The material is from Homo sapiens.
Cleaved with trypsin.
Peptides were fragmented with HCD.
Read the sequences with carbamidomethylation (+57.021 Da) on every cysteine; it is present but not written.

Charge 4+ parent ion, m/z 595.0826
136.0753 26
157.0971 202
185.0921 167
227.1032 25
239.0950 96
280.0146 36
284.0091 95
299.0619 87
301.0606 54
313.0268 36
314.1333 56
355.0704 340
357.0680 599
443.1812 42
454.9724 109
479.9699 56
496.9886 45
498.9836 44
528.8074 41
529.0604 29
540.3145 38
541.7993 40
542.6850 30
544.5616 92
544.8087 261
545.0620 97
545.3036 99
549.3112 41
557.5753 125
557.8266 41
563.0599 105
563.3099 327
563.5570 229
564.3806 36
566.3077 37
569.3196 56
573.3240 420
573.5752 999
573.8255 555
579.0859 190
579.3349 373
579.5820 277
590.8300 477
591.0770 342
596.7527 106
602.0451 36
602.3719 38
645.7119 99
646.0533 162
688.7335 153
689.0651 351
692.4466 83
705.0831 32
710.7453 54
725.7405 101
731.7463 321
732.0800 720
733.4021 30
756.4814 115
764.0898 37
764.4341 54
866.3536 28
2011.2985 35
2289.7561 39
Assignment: SPEEM[Oxidation]YIQQKVRVLLMLRK
ID confidence: 90%
Molecular formula: C105H181N29O29S2
Calculated mass: 2376.3021 Da
Precursor mass error: -0.4 ppm
Intensity explained: 60%
Protein: Beta-catenin-interacting protein 1 (CTNNBIP1, Q9NSA3)
Protein's organism: Homo sapiens
Order taken from the database: M5-I7, Q9-K10, V11-K19
Peak labels: y9²⁺ = 564.38, y11²⁺ = 692.45, y12²⁺ = 756.48, y15³⁺ = 645.71, y16³⁺ = 688.73, y17³⁺ = 731.75, y18³⁺ = 764.09, y18⁴⁺ = 573.32, b2 = 185.09, b3 = 314.13, b4 = 443.18, b7 = 866.35, a2 = 157.10, prec-CH4SO⁴⁺ = 579.09, prec-NH3⁴⁺ = 590.83, immonium Y = 136.08, y18⁴⁺ M+1 = 573.58, y18⁴⁺ M+2 = 573.83, prec-CH4SO⁴⁺ M+1 = 579.33, prec-CH4SO⁴⁺ M+2 = 579.58, prec-NH3⁴⁺ M+1 = 591.08, y16³⁺ M+1 = 689.07, y17³⁺ M+1 = 732.08